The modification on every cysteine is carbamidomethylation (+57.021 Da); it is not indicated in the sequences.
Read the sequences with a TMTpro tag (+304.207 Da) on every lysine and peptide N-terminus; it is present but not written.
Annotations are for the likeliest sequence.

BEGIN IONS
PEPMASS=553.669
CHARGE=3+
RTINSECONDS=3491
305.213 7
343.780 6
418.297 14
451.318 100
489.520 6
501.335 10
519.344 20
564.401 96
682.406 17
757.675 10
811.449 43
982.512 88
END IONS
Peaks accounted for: 305.213 cleaved tag, 418.297 b1, 451.318 y1, 501.335 b2-H2O, 519.344 b2, 564.401 y2, 682.406 b3, 811.449 b4, 982.512 b6
Top hit: LTYENGLLK, probability 99%
Modified residues: only the fixed ones
Monoisotopic mass: 1657.9900 Da
Backbone bonds with an ion: 7 of 8
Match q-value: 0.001

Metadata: The sample was obtained from Homo sapiens. Sample details: run type: fraction series; extract: whole proteome (no phospho-enrichment); tmt channels: vehicle (DMSO) or ALK inhibitor (AL1), monoculture or coculture with fibroblasts, 4 replicates each; fraction: 20. Proteins were proteolysed with trypsin. Mass spectrometer used: Q Exactive.